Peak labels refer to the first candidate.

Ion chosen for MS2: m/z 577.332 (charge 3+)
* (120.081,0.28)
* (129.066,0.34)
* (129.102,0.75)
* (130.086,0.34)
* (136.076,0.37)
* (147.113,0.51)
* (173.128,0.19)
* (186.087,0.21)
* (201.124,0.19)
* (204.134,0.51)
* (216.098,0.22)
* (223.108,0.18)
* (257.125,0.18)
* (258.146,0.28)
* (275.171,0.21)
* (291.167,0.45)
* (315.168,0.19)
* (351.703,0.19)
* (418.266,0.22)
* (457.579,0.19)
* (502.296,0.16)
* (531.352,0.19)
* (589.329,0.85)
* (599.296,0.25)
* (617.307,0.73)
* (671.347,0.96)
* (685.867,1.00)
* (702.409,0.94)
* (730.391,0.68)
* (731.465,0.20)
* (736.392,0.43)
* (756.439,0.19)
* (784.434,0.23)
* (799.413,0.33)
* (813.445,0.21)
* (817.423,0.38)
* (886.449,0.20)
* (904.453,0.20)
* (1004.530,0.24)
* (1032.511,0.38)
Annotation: 129.102: y1-H2O, 130.086: y1-NH3, 147.113: y1, 201.124: y4-NH3^2, 204.134: y2, 418.266: y4, 531.352: y5, 671.347: b6, 731.465: y7, 756.439: a7, 784.434: b7
First choice: LRETGNINTSLLTLGK (probable, 90%)
Mods: none
Matched intensity: 29%
Backbone bonds with an ion: 7 of 15
Source protein: Kinesin-like protein KIF20B (KIF20B, Q96Q89)
Neutral mass: 1728.974 Da
Order taken from the database: L1-N6, N8-T9, S10-L11, T13-L14

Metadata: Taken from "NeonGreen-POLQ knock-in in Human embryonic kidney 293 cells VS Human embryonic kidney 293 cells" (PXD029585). Sample from Homo sapiens. Pull-down of endogenously NeonGreen-tagged DNA polymerase theta (Polθ) from nuclear extracts of HEK-293T knock-in cells to identify its binding partners, compared with the same beads incubated in extracts of untagged parental HEK cells. The study addresses how Polθ repairs DNA double-strand breaks in mitosis and interacts with homologous recombination proteins; three independent experiments were analysed. Conditions of this sample: strain: HEK-293T; material: nuclear extract; extract: mNeonGreen-Trap immunoprecipitation. Cleavage enzyme: trypsin. Which instrument and fragmentation? Orbitrap Exploris 480 and HCD.